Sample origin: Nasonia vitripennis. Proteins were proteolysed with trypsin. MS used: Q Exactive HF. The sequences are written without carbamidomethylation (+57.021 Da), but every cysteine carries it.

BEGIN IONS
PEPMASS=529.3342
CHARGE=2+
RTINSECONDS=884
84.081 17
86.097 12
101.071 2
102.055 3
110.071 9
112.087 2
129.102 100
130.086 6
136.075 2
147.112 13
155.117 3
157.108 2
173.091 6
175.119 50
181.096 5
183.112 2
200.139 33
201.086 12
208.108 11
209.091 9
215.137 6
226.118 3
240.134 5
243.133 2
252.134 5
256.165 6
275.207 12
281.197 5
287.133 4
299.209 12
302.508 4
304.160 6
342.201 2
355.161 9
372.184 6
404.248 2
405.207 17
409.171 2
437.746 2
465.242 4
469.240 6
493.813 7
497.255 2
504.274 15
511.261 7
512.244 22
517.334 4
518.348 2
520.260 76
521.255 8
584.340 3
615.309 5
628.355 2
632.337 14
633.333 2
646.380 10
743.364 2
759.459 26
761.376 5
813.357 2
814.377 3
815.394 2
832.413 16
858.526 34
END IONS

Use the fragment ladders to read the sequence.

With m/z 529.3342 and charge 2+, the precursor has a neutral mass of 1056.654 Da.

From the C-terminus, the y series, with water plus one proton (19.018) as its origin:
y1 147.112: +128.094 = K
y2 275.207: +128.095 = K
y3 404.248: +129.041 = E
y4 517.334: +113.086 = L/I
y5 646.380: +129.046 = E
y6 759.459: +113.079 = L/I
y7 858.526: +99.067 = V
Beyond the last y ion, up to the whole peptide (MH+): 199.14 = a gap that could be A + K

b ladder, read from the N-terminal end, beginning with a proton (1.007):
b2 200.139: +199.132 = a gap that could be A + K
b3 299.209: +99.070 = V

Partial sequence: [199.132]VLELEKK. L is written for L/I.

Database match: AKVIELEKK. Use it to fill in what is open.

The gap of 199.132 is AK, calculated 199.132.
Peptide mass: 1056.654 Da (calculated).

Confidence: 99%
Interpreted peaks: {"K-NH3 immonium": 84.081, "L/I immonium": 86.097, "E immonium": 102.055, "y1-H2O": 129.102, "y1-NH3": 130.086, "y1": 147.112, "b2-NH3": 183.112, "b2": 200.139, "y2": 275.207, "b3-H2O": 281.197, "b3": 299.209, "int(VIE)": 342.201, "y3": 404.248, "y8++": 493.813, "y4": 517.334, "y5": 646.380, "y6": 759.459, "y7": 858.526}